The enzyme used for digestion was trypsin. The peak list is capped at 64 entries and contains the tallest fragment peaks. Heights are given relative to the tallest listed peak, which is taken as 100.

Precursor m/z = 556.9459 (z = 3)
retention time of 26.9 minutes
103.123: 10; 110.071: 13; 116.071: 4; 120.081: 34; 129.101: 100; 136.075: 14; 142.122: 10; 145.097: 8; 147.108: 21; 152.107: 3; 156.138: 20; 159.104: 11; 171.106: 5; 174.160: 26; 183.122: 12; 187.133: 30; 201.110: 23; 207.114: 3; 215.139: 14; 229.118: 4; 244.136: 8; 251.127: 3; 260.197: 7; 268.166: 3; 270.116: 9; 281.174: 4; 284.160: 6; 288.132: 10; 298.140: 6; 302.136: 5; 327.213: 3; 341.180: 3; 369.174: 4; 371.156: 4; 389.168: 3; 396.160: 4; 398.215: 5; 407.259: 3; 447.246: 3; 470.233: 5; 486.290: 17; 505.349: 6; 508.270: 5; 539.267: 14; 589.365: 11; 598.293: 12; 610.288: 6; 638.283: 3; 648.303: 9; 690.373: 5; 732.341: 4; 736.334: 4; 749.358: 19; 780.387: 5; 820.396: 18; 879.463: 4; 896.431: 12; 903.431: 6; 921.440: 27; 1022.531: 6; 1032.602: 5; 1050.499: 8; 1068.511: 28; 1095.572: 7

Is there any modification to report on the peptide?
Modifications to report: none.

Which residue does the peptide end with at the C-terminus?
That is lysine (K).

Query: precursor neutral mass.
The value is 1667.816 Da, the product of (m/z − 1.00728) and 3.

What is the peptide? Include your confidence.
ITAESVFTATSYNHK
Match probability: 0.99
Lower-ranked matches: -

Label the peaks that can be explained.
- 110.071: immonium H
- 120.081: immonium F
- 129.101: y(1)-H2O+
- 136.075: immonium Y
- 215.139: b(2)+
- 268.166: b(3)-H2O+
- 302.136: int TAE
- 389.168: int TAES
- 398.215: y(3)+
- 749.358: y(6)+
- 820.396: y(7)+
- 903.431: y(8)-H2O+
- 921.440: y(8)+
- 1050.499: y(9)-H2O+
- 1068.511: y(9)+

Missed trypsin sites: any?
No, none.

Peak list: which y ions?
y3, y6, y7, y8 and y9.

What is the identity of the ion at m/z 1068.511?
The m/z 1068.511 peak is y(9)+, meaning the last 9 residues (FTATSYNHK), charge 1+.

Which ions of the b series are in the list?
b2.